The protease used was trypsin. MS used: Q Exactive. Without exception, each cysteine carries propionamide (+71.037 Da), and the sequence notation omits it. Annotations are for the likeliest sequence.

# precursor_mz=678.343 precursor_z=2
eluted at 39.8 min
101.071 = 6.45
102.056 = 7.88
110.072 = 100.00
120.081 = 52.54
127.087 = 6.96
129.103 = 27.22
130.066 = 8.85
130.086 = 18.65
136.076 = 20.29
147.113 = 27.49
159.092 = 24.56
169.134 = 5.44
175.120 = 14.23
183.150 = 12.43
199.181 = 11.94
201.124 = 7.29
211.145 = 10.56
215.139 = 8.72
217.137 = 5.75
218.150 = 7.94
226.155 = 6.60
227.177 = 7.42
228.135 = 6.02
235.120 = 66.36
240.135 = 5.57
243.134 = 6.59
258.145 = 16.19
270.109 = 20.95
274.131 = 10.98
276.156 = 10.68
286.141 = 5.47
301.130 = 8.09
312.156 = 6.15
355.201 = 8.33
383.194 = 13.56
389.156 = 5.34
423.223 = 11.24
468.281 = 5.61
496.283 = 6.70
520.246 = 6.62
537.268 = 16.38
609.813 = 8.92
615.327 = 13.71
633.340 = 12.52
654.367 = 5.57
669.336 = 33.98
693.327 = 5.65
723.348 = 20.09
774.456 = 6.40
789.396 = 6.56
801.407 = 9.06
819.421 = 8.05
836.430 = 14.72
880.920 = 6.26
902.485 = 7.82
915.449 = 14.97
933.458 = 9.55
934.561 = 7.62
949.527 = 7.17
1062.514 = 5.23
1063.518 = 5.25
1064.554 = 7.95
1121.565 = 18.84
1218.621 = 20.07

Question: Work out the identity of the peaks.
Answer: 147.113 y1, 276.156 y2, 423.223 y3, 537.268 y4, 723.348 y5, 836.430 y6, 949.527 y7, 1064.554 y8, 1121.565 y9, 1218.621 y10, 609.813 y10++, 235.120 b2, 520.246 b5, 633.340 b6, 819.421 b7, 933.458 b8, 129.103 y1-H2O, 130.086 y1-NH3, 258.145 y2-H2O, 274.131 b3-H2O, 389.156 b4-H2O, 615.327 b6-H2O, 801.407 b7-H2O, 915.449 b8-H2O, 1062.514 b9-H2O, 669.336 p-H2O++, 199.181 int IL-CO, 227.177 int IL, 270.109 int PGD, 286.141 int GDI, 301.130 int WN, 383.194 int PGDI, 102.056 imm E, 110.072 imm H, 120.081 imm F, 159.092 imm W, 1063.518 b9-H2O M+1

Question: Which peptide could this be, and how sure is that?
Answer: HPGDILWNFEK (prob. 99%)

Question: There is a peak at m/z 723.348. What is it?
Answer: m/z 723.348 is labelled y5, which refers to the last 5 residues (WNFEK), charge 1+.